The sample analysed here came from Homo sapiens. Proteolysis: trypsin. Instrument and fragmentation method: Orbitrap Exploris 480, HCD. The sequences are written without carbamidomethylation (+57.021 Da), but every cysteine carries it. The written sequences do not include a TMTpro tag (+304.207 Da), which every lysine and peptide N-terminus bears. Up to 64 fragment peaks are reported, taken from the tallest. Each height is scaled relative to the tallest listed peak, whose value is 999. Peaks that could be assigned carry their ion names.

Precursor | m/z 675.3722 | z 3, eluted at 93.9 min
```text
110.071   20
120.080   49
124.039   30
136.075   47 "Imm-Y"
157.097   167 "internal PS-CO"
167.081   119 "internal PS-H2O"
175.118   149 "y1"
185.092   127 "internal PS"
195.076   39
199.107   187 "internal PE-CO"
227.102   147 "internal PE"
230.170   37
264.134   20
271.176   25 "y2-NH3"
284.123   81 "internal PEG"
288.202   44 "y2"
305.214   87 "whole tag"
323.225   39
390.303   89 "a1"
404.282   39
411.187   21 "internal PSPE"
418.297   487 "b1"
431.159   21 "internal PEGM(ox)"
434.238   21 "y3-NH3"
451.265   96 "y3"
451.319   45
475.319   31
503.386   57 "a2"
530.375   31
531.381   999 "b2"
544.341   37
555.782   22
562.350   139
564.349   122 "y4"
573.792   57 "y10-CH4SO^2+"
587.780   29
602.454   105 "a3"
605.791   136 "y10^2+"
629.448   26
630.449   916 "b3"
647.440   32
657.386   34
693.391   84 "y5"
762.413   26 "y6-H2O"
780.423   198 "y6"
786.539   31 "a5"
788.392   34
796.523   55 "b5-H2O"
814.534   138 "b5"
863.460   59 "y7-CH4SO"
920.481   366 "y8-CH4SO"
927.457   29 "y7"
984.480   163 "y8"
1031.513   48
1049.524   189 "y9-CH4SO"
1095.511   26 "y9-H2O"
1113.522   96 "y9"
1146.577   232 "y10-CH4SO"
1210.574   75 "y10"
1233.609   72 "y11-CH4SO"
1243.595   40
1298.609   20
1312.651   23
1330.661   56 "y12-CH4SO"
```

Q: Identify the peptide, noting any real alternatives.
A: LLVPSPEGM(ox)SEIYLR
Posterior probability: 0.99